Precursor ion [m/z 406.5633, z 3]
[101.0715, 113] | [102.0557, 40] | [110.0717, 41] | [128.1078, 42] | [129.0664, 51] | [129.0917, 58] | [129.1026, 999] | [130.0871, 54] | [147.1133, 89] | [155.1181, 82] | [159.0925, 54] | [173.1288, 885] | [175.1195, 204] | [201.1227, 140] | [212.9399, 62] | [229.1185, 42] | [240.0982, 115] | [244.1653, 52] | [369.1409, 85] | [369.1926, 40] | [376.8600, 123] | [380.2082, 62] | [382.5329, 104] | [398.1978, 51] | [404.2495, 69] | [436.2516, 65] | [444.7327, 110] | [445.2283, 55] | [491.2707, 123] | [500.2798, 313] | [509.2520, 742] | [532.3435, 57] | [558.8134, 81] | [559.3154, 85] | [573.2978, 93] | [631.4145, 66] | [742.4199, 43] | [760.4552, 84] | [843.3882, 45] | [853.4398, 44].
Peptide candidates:
  TVEQEVKKEK, firm
Intensity explained: 55% | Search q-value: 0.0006 | Protein: Triadin (Trdn, E9Q9K5) | Position in protein: 446-455 | Measured neutral mass: 1216.668 Da | Order taken from the database: E3-Q4, K8-E9
Annotated peaks: 129.1026 is y1-H2O | 173.1288 is a2 | 500.2798 is y8-H2O²⁺ | 201.1227 is b2 | 101.0715 is imm. Q | 147.1133 is y1 | 559.3154 is y9²⁺ M+1 | 760.4552 is y6 | 558.8134 is y9²⁺ | 404.2495 is y3 | 631.4145 is y5 | 436.2516 is y7-NH3²⁺ | 532.3435 is y4 | 130.0871 is y1-NH3 | 102.0557 is imm. E

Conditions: In terms of species, the sample is from Mus musculus. Enzyme: trypsin. Instrument: Q Exactive HF; fragmentation: HCD.